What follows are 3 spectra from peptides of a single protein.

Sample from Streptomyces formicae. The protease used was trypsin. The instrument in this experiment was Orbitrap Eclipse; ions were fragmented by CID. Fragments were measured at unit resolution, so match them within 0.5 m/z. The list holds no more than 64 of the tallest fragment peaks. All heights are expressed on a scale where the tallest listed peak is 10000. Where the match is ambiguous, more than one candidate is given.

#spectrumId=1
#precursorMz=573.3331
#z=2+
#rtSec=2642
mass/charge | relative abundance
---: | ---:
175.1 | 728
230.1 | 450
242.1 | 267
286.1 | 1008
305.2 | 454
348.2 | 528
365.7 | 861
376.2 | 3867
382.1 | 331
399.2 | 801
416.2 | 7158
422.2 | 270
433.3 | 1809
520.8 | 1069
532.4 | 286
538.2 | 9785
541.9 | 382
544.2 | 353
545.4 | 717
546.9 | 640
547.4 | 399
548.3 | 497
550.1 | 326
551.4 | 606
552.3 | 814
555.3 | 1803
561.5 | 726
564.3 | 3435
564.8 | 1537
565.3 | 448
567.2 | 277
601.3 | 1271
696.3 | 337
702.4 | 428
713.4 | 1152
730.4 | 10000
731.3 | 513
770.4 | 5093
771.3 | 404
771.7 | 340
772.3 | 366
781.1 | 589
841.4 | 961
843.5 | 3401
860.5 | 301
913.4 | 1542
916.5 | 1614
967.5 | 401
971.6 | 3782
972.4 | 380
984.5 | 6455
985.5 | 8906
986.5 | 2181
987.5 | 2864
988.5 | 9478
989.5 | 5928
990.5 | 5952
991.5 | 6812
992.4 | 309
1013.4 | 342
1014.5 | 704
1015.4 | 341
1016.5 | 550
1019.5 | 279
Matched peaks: y1 at 175.1, y2-NH3 at 286.1, a1 at 348.2, b1 at 376.2, y3-NH3 at 399.2, y3 at 416.2, b2 at 433.3, y4 at 545.4, precursor-H2O²⁺ at 564.3, b4 at 601.3, y6-NH3 at 696.3, a5 at 702.4, y6 at 713.4, b5 at 730.4, b5 iso1 at 731.3, y7 at 770.4, y7 iso1 at 771.3, b6 at 843.5, b7 at 971.6, b7 iso1 at 972.4
Peptide call: [+304.2071]-AGPAELQR, 0.99

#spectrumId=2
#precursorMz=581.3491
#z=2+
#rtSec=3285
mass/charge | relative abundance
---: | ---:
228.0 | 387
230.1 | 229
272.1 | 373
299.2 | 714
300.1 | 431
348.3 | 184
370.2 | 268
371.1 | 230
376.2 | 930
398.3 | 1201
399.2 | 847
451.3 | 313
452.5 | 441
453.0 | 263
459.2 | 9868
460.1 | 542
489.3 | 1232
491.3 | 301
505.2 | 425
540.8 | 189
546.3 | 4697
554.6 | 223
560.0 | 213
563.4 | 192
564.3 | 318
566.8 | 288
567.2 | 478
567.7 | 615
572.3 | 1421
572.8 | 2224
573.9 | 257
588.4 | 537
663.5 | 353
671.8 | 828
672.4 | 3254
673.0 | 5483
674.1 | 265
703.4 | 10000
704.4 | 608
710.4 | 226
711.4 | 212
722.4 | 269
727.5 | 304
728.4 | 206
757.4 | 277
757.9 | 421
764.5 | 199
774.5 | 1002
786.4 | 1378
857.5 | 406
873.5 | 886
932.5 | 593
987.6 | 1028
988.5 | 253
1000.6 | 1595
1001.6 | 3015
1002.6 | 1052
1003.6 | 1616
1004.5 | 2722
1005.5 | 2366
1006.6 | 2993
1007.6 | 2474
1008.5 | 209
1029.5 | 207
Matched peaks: y4²⁺ at 230.1, y2-NH3 at 272.1, a1 at 348.3, y3-H2O at 370.2, b1 at 376.2, y4 at 459.2, y4 iso1 at 460.1, b2 at 489.3, precursor-H2O²⁺ at 572.3, b3 at 588.4, b4 at 703.4, b4 iso1 at 704.4, b5 at 774.5, y7 at 786.4, b6 at 873.5, b7 at 987.6, b7 iso1 at 988.5
Peptide call: [+304.2071]-AIVDAVNR, 0.99

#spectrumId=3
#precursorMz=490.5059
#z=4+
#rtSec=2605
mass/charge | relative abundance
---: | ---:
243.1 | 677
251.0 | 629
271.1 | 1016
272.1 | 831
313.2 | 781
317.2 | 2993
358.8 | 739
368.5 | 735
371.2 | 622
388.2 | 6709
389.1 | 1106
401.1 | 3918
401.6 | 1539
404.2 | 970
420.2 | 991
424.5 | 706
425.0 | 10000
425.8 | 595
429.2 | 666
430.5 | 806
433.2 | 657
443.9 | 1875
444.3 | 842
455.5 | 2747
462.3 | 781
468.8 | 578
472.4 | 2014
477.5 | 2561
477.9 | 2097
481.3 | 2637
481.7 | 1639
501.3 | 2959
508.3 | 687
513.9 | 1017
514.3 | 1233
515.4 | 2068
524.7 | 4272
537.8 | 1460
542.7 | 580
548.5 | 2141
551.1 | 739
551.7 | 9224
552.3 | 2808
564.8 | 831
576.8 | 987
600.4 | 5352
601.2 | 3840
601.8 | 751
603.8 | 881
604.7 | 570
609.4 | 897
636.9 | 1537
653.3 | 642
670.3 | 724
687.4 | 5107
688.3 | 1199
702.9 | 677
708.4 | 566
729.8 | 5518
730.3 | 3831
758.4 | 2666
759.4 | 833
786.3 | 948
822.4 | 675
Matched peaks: y3 at 317.2, y4 at 388.2, y4 iso1 at 389.1, b4²⁺ at 404.2, b1 at 420.2, b9³⁺ at 425.0, y9²⁺ at 429.2, y5 at 501.3, b12³⁺ at 524.7, y11²⁺ at 548.5, b7²⁺ at 551.7, y12²⁺ at 576.8, b9²⁺ at 636.9, y7 at 687.4, y7 iso1 at 688.3, b11²⁺ at 729.8, y8 at 758.4, y8 iso1 at 759.4, b12²⁺ at 786.3
Peptide call: [+304.2071]-DSYHGTHVAGEIAAAR, 0.99

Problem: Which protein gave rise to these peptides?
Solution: Secreted subtilisin-like protease (KY5_1731, A0A291Q4X0).

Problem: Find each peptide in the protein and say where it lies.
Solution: DSYHGTHVAGEIAAAR (224-239), AIVDAVNR (307-314), AGPAELQR (455-462).

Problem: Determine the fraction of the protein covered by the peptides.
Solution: 32 of the 513 residues, or 6%.